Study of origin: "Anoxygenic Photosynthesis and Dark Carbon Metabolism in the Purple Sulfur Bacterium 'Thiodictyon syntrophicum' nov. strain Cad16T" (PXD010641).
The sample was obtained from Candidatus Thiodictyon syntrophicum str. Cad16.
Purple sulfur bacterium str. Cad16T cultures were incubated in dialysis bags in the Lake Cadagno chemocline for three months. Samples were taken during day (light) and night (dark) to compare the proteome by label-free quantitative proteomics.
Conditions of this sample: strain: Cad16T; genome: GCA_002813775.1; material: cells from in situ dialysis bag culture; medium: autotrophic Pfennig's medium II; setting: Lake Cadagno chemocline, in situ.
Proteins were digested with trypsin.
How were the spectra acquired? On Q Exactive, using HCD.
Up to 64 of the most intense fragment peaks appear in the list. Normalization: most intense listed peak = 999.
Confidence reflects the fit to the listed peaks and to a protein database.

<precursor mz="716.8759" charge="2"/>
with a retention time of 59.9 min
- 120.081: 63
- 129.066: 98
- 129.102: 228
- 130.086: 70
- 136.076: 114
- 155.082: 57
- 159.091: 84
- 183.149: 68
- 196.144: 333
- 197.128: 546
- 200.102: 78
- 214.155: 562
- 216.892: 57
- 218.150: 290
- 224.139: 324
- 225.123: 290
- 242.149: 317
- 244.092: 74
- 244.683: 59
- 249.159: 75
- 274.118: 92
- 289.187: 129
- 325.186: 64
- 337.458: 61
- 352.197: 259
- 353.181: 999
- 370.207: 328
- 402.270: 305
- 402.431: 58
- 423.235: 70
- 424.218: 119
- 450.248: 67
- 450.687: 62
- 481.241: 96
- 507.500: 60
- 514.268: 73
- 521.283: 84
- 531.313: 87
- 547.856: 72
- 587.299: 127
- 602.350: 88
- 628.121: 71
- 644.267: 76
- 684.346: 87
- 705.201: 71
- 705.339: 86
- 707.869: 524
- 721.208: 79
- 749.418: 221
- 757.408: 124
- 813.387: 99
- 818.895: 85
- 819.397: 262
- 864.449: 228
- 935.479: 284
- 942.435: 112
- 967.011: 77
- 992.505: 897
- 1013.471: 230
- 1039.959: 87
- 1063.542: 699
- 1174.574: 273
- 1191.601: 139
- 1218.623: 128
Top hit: QLQAGADFAELAAK (prob. 99%)
Modified residues: none
Calculated monoisotopic mass: 1431.7358 Da
Precursor mass error: +1.0 ppm
Intensity explained: 71%
Backbone bonds with an ion: 11 of 13
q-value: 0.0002
From protein: peptidylprolyl isomerase (THSYN_28850, A0A2K8UG46)
Position in protein: 191-204
Organism: Candidatus Thiodictyon
Ions assigned: y(2)+ (218.150), y(3)+ (289.187), y(4)+ (402.270), y(5)+ (531.313), y(6)+ (602.350), y(7)+ (749.418), y(8)+ (864.449), y(9)+ (935.479), y(10)+ (992.505), y(11)+ (1063.542), y(12)+ (1191.601), b(2)+ (242.149), b(3)+ (370.207), y(1)-H2O+ (129.102), y(1)-NH3+ (130.086), y(12)-NH3+ (1174.574), y(12)-H2O++ (587.299), b(2)-H2O+ (224.139), b(2)-NH3+ (225.123), b(3)-H2O+ (352.197), b(3)-NH3+ (353.181), b(4)-H2O+ (423.235), b(4)-NH3+ (424.218), b(5)-NH3+ (481.241), b(8)-H2O+ (813.387), b(10)-H2O+ (1013.471), a(2)+ (214.155), prec-H2O++ (707.869), int(AG) (129.066), int(QA) (200.102), int(GAD) (244.092), imm(F) (120.081)
Further peaks fit a co-eluting peptide: QQEKPPAGVSWEEYAFQR/3 at m/z 717.35, with y(3)+ (450.248), y(4)+ (521.283), y(5)+ (684.346), y(7)+ (942.435)